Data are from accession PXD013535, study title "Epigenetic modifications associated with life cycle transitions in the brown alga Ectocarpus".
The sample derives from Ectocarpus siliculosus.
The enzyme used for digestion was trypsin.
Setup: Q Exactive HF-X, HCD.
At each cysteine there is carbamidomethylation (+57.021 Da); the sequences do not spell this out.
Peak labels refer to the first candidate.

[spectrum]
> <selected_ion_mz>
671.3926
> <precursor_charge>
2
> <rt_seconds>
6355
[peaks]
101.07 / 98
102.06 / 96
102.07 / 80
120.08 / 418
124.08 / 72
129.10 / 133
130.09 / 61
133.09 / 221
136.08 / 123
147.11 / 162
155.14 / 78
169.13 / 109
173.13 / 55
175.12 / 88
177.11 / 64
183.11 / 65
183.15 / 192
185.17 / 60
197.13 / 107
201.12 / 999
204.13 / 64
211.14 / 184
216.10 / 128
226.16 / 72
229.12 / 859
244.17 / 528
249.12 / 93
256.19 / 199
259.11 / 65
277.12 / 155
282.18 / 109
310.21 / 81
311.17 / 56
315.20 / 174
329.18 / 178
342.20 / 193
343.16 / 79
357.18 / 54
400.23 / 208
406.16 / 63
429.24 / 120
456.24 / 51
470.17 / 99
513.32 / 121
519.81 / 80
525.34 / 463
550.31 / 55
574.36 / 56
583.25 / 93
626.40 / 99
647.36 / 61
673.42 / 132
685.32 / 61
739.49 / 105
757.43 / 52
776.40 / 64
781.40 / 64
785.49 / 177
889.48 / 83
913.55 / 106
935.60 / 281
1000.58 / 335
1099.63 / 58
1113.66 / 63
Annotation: 147.11 = y1; 244.17 = y2; 315.20 = y3; 525.34 = y5; 785.49 = y7; 913.55 = y8; 1000.58 = y9; 1113.66 = y10; 229.12 = b2; 342.20 = b3; 129.10 = y1-H2O; 130.09 = y1-NH3; 226.16 = y2-H2O; 201.12 = a2; 183.15 = internal-PL-CO; 211.14 = internal-PL; 216.10 = internal-SQ; 282.18 = internal-PLA; 311.17 = internal-LSQ-H2O; 329.18 = internal-LSQ; 101.07 = imm Q; 120.08 = imm F
Proposed sequence: DLLSQLFPLAPK [0.99]
Mods: none; Elemental formula: C64H104N14O17; Monoisotopic mass: 1340.7704 Da; Precursor mass error: +0.2 ppm; Order taken from the database: D1-L2, L6-F7, P8-L9